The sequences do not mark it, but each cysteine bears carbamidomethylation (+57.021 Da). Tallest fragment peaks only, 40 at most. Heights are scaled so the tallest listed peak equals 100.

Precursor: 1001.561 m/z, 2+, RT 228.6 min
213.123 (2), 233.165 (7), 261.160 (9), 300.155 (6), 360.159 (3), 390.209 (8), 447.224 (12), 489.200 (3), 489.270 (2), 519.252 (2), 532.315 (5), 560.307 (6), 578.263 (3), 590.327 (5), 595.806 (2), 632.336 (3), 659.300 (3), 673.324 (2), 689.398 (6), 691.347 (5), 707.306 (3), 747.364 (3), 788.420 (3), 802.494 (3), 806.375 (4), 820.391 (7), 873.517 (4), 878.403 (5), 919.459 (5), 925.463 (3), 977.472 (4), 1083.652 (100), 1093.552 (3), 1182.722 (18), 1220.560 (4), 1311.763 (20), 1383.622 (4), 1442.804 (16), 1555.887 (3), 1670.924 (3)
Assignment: FLADLMEVPIAIVSLGASR (confidence 0.99)
Elemental formula: C91H152N22O26S
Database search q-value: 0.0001
Residues whose order the peaks leave open: F1-L2, P9-I10, A11-I12, S14-L15, G16-R19
Fragment annotation:
a2	233.165
b2	261.160
int LAD	300.155
int DLM	360.159
y4	390.209
b4	447.224
int DLME	489.200
a5	532.315
b5	560.307
y6	590.327
y7	689.398
b6	691.347
b7	820.391
y9	873.517
b8	919.459
y11	1083.652
y12	1182.722
y13	1311.763
y14	1442.804
y15	1555.887
y16	1670.924

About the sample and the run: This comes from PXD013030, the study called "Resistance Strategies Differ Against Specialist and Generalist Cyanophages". Protein digestion was performed with trypsin. Data were collected with HCD fragmentation on Q Exactive.